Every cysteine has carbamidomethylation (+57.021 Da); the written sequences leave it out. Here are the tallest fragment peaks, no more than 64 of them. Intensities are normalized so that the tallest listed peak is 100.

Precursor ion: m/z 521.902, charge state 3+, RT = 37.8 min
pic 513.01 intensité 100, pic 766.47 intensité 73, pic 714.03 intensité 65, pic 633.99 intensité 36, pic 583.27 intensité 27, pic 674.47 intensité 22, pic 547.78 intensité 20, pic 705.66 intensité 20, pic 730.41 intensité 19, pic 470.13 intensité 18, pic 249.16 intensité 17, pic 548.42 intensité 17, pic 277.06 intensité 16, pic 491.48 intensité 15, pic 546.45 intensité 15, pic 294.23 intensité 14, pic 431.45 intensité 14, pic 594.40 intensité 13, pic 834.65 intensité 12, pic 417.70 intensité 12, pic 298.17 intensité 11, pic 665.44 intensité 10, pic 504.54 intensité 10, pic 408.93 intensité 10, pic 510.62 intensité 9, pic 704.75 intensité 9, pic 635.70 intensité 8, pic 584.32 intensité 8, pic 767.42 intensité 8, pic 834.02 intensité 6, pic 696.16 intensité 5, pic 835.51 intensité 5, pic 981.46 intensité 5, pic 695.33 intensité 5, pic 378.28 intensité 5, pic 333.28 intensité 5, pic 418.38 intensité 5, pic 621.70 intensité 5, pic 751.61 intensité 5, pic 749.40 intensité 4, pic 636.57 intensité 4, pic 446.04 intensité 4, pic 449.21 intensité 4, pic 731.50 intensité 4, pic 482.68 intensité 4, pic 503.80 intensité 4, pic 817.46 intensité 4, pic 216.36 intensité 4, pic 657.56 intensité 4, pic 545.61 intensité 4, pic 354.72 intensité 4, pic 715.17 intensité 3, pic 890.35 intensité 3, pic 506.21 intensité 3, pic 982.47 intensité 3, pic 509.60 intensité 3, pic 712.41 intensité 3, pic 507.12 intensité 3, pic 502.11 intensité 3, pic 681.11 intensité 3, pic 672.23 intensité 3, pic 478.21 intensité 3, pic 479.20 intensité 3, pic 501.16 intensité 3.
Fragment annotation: 294.23 -> y(2)+, 431.45 -> y(3)+, 546.45 -> y(4)+, 674.47 -> y(5)+, 834.65 -> y(6)+, 417.70 -> y(6)++, 981.46 -> y(7)+, 491.48 -> y(7)++, 547.78 -> y(8)++, 633.99 -> y(10)++, 714.03 -> y(11)++, 298.17 -> b(2)+, 470.13 -> b(4)+, 583.27 -> b(5)+, 730.41 -> b(6)+, 890.35 -> b(7)+, 635.70 -> b(10)++, 408.93 -> y(6)-H2O++, 712.41 -> b(6)-H2O+, 584.32 -> b(5)+ isotope, 731.50 -> b(6)+ isotope, 835.51 -> y(6)+ isotope, 982.47 -> y(7)+ isotope
Shortlist:
#1 HCGDIFCQDHLR(+6)	almost certain
Elemental formula: C58[13C]6H96N22O20S2; Intensity explained: 46%

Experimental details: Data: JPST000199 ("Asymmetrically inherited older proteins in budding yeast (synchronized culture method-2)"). The sample under study is from Saccharomyces cerevisiae. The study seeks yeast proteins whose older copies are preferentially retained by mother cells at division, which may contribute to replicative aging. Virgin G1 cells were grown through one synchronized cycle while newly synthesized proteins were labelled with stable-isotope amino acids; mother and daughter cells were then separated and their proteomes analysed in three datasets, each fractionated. Conditions of this sample: run type: fraction series; material: daughter cells; time: one synchronized cell cycle from virgin G1 cells; fraction: 11. Enzymatic digestion was performed using trypsin. Instrument used: LTQ Orbitrap. Fragment m/z values are accurate only to about 0.5.